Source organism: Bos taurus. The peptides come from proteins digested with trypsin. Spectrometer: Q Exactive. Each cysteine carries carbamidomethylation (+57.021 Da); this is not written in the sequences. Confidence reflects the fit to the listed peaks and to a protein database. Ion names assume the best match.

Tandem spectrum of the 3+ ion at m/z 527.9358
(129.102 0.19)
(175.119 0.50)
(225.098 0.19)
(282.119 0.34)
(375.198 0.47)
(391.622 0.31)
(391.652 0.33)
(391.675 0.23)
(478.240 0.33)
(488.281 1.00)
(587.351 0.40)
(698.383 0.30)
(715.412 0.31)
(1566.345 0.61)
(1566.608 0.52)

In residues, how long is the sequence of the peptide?
The peptide has 14 residues.

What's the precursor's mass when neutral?
The m/z less the proton mass (1.00728), all multiplied by 3, is 1580.786 Da.

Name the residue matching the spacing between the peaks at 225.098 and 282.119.
Here the gap is 57.021, a match for glycine (G) with its residue mass of 57.021.

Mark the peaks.
175.12 -> y1, 225.10 -> b2, 282.12 -> b3, 375.20 -> y3, 478.24 -> b5-H2O, 488.28 -> y4, 587.35 -> y5, 698.38 -> y6-NH3, 715.41 -> y6

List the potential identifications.
SHGLTQQDQVIAER (prob. 99%)

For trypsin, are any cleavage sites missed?
It has none.

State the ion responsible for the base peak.
It is y4 at m/z 488.281: the last 4 residues (IAER), charge 1+.

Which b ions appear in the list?
b2 and b3.